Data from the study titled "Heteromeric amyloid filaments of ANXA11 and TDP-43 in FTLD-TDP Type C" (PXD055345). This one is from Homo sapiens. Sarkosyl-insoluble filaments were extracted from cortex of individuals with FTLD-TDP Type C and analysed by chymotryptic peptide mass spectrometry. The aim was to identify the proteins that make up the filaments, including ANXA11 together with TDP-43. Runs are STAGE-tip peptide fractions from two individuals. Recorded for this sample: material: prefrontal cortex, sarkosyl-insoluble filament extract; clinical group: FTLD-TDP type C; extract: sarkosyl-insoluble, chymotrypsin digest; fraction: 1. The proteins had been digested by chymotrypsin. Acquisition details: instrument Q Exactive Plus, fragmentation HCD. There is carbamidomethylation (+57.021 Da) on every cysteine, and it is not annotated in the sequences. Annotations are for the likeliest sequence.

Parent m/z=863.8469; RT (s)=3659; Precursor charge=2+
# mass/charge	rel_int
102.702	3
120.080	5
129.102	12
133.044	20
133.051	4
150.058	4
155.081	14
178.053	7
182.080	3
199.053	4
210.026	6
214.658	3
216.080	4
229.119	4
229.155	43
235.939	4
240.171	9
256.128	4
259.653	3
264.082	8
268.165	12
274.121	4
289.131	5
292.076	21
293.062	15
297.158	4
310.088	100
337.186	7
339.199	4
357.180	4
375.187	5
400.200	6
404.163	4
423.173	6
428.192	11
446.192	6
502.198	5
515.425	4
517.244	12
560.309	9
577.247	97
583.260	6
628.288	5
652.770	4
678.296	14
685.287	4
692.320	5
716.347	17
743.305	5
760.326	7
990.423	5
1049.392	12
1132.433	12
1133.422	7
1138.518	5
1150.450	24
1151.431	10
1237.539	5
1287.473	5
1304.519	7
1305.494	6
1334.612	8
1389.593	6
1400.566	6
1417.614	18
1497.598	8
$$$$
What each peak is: {"y1": 150.058, "y2": 310.088, "y3": 423.173, "y5": 577.247, "y6": 678.296, "b2": 289.131, "b3": 404.163, "b4": 517.244, "b6": 760.326, "b8": 1049.392, "b9": 1150.450, "b11": 1304.519, "b11++": 652.770, "b12": 1417.614, "y2-H2O": 292.076, "b6-NH3": 743.305, "b9-H2O": 1132.433, "b9-NH3": 1133.422, "b11-NH3": 1287.473, "b12-NH3": 1400.566, "a1": 133.044, "int PG": 155.081, "int DI": 229.119, "int TPG": 256.128, "int PGI": 268.165, "int IC": 274.121}
Match: CKDINECETPGICM
How sure: firm, 99%
Alternative assignments: none
Calculated mass: 1725.6830 Da
Precursor error: -2.2 ppm
Bond coverage: 9 of 13
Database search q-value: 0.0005
Source protein: Fibrillin-1 (FBN1, P35555)
Residues the ladder does not order: C1-K2, N5-E6, C7-E8, P10-G11